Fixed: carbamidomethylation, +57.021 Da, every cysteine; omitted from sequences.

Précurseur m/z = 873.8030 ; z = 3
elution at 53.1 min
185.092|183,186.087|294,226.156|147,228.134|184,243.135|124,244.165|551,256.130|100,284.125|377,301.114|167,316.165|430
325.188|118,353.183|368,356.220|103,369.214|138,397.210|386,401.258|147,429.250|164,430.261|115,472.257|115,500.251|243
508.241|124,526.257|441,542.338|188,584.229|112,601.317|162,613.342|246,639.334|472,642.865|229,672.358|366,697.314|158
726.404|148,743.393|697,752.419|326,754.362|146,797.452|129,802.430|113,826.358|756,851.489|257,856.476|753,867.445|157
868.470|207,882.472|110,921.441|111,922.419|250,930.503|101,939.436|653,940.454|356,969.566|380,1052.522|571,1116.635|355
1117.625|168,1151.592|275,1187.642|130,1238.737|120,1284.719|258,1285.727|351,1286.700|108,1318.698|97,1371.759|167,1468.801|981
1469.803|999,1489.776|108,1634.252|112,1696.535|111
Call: NADPGELELIVPSPAFILAAES(fo)LPK (0.85) or something unlisted (0.15)
Formula: C120H191N27O38
Precursor error: +1.1 ppm
Explained intensity: 72%
Cleavages seen: 17 of 24
Neutral mass: 2618.387 Da
Assignments: 185.092 internal-PS; 186.087 b2; 226.156 y2-18; 243.135 internal-EL; 244.165 y2; 256.130 internal-SPA; 284.125 internal-ADP; 301.114 b3; 316.165 internal-PAF; 353.183 internal-PSPA; 356.220 internal-LEL; 397.210 internal-PGEL; 429.250 internal-PAFI; 500.251 internal-PSPAF; 584.229 b6; 601.317 y5; 639.334 internal-PGELEL; 642.865 y12(2+); 672.358 y6; 697.314 b7; 743.393 y7; 826.358 b8; 856.476 y8; 921.441 b9-18; 922.419 b9-17; 939.436 b9; 969.566 y9; 1052.522 b10; 1116.635 y10; 1151.592 b11; 1284.719 y12; 1285.727 y12 13C; 1371.759 y13; 1468.801 y14; 1469.803 y14 13C

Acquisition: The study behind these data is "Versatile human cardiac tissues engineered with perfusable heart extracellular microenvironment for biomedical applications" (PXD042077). Source species: Sus scrofa domesticus. The sample: material: decellularized heart extracellular matrix hydrogel. Digestion: trypsin. For these measurements the instrument was Q Exactive HF and fragmentation was done by HCD.